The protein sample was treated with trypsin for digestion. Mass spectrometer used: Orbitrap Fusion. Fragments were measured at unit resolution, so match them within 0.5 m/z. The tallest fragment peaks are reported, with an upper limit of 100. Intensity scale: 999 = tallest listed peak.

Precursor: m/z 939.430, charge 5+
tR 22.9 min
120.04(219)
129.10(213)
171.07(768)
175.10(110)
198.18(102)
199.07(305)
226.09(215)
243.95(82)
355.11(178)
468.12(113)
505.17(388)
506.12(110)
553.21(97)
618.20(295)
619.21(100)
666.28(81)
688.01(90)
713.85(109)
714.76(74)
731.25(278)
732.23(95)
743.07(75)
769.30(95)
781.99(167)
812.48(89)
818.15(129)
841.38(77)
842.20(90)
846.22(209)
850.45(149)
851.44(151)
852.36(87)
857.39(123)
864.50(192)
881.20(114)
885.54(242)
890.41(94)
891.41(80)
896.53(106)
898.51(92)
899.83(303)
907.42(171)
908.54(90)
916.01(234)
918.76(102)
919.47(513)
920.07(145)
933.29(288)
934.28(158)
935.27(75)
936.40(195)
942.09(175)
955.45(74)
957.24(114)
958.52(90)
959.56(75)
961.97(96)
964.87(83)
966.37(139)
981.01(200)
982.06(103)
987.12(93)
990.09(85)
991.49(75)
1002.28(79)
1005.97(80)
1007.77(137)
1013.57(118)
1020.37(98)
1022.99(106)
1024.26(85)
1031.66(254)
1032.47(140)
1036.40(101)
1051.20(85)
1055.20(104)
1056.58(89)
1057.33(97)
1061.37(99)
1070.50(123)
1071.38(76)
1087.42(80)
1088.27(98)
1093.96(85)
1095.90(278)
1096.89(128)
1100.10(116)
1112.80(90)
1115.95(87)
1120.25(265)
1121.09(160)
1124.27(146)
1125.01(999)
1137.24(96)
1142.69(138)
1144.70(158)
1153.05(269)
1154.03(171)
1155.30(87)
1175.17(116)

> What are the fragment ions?
175.10 = y1 +R; 505.17 = y5; 618.20 = y6 +L; 731.25 = y7 +I; 846.22 = y8 +D; 933.29 = y9 +S; 1061.37 = y10 +Q; 1153.05 = y20^2+; 199.07 = b2 +TP; 553.21 = b5 +PQE; 666.28 = b6 +L; 1155.30 = b10; 171.07 = a2; 120.04 = Imm-F; 506.12 = y5 isotope; 619.21 = y6 isotope; 732.23 = y7 isotope; 934.28 = y9 isotope

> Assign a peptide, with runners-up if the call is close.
{"TPPQELC[+57.0215]DVDIKEEENNETFNETFNHHHLNQSDILGSGER": 0.99}

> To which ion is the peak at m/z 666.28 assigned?
The annotation at m/z 666.28 is b6, which stands for the first 6 residues (TPPQEL), charge 1+.